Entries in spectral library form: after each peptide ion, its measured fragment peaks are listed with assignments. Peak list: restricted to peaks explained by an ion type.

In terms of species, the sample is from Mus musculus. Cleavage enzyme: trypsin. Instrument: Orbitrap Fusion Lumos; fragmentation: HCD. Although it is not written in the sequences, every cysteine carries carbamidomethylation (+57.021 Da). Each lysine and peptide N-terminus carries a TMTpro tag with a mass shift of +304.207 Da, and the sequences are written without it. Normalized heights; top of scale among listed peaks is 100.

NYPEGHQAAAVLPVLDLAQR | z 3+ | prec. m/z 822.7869
101.071	3	imm. Q
110.071	39	imm. H
167.093	10	int GH-CO
169.133	6	int PV-CO
175.119	12	y1
195.087	4	int GH
197.129	6	int PV
200.103	5	int QA
227.102	3	int PE
266.125	5	int HQ
271.141	4	int QAA
286.152	4	y2-NH3
310.212	5	int VLP
323.146	6	int GHQ
374.215	4	y3
419.257	16	b1
425.239	12	int PVLD
487.299	49	y4
501.752	42	b6^2
538.324	6	int PVLDL
549.241	3	int PEGHQ
554.326	10	a2
556.776	7	b7-H2O^2
565.781	92	b7^2
582.321	34	b2
592.294	8	b8-H2O^2
601.300	81	b8^2
602.330	6	y5
609.362	3	int PVLDLA
627.813	3	b9-H2O^2
628.306	9	b9-NH3^2
636.818	75	b9^2
663.826	7	b10-NH3^2
672.337	47	b10^2
715.411	8	y6
721.871	10	b11^2
780.422	5	a4
808.416	26	b4
814.478	6	y7
865.438	52	b5
911.531	100	y8
974.508	7	a6
1002.496	15	b6
1024.615	38	y9
1123.684	27	y10
1194.721	24	y11
1265.758	24	y12
1336.795	26	y13
1447.833	4	y14-NH3
1464.854	8	y14
Certainty: firm

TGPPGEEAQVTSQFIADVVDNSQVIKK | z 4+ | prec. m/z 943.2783
101.071	30	imm. Q
406.263	45	b1
451.320	72	y1
463.284	75	b2
498.855	28	y3^2
560.338	32	b3
712.959	29	y7^2
714.413	56	b5
843.454	97	b6
865.607	25	y2-H2O
883.625	57	y2
962.574	65	y12^2
972.496	91	b7
996.703	40	y3
1019.113	38	y13^2
1043.542	100	b8
1171.589	64	b9
Certainty: firm

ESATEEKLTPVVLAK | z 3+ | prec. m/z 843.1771
197.129	13	int PV
296.196	13	int PVV
305.215	35	whole tag
434.257	30	b1
451.320	100	y1
521.290	12	b2
522.358	61	y2
592.327	17	b3
635.442	61	y3
692.384	43	b7^2
693.376	13	b4
734.510	38	y4
748.928	42	b8^2
790.446	20	b9-H2O^2
799.451	65	b9^2
822.417	17	b5
897.512	22	b11^2
930.632	80	y6
947.046	19	b12^2
951.459	25	b6
1003.587	9	b13^2
1004.089	13	b13^2+i
1031.680	23	y7
Certainty: firm

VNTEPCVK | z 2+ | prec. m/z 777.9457
216.098	3	int NT
230.096	4	int PC-CO
258.091	9	int PC
305.215	38	whole tag
357.161	8	int PCV
376.288	31	a1
404.283	62	b1
451.320	52	y1
518.326	26	b2
550.391	18	y2
591.380	8	a3
601.362	4	b3-H2O
619.374	21	b3
710.418	8	y3
720.422	17	a4
730.409	7	b4-H2O
748.417	68	b4
807.473	100	y4
845.469	3	b5
918.507	5	y5-H2O
936.516	5	y5
1005.503	6	b6
1037.564	4	y6
1104.574	4	b7
1134.590	3	y7-NH3
1151.604	7	y7
Certainty: firm

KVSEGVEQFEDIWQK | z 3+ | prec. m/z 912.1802
120.081	11	imm. F
159.091	8	imm. W
305.214	24	whole tag
369.262	11	b1^2
451.320	100	y1
526.835	14	b4^2
555.344	27	b5^2
562.351	17	y2-NH3
579.379	56	y2
604.879	29	b6^2
669.398	31	b7^2
733.429	55	b8^2
737.514	10	b1
765.457	64	y3
806.964	9	b9^2
836.589	9	b2
871.484	26	b10^2
878.543	17	y4
928.999	85	b11^2
985.543	14	b12^2
993.565	12	y5
1269.675	8	y7
Certainty: firm